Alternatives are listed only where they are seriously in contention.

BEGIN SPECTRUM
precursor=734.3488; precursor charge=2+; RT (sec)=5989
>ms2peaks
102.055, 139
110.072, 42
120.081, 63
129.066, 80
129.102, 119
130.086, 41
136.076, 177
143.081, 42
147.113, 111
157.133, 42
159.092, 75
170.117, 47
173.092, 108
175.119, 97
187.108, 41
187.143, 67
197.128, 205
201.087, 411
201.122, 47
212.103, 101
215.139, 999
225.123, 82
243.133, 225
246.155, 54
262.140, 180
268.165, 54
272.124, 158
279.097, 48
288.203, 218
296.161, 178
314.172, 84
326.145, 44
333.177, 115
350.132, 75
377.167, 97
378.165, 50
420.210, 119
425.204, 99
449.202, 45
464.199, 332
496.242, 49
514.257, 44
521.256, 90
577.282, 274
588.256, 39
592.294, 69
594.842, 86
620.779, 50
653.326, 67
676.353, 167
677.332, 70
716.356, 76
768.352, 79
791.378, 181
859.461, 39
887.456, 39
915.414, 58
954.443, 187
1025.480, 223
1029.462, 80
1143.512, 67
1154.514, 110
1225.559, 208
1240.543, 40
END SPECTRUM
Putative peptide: EIAEAYDVLSDDK - confident, 99%
Chemical formula: C63H98N14O26; Monoisotopic mass: 1466.6777 Da; Intensity explained: 68%; Cleavages seen: 11 of 12; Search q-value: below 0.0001; Source protein: DnaJ homolog subfamily B member 13 (dnj-13, Q20774); Species: Caenorhabditis elegans; Order taken from the database: E1-I2
Peak annotations: 215.139: a2, 201.087: internal-AE, 464.199: y4, 577.282: y5, 243.133: b2, 1025.480: y9, 1225.559: y11, 954.443: y8, 791.378: y7, 262.140: y2, 296.161: b3-H2O, 136.076: Imm-Y, 676.353: y6, 272.124: internal-AEA, 102.055: a1, 129.102: y1-H2O, 147.113: y1, 1154.514: y10, 173.092: internal-AE-CO, 425.204: b4-H2O, 377.167: y3, 314.172: b3, 225.123: b2-H2O, 350.132: internal-AYD, 378.165: internal-YDV, 496.242: b5-H2O, 279.097: internal-YD, 201.122: internal-LS, 449.202: internal-AYDV, 130.086: y1-NH3

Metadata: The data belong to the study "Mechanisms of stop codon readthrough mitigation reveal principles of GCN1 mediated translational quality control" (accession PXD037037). The study's record names Caenorhabditis elegans and Homo sapiens. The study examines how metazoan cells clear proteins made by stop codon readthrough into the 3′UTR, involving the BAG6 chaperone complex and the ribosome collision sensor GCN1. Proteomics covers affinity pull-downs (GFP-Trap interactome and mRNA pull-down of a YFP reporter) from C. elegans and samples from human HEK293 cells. Protease: trypsin. Instrument: Q Exactive HF (fragmentation by HCD).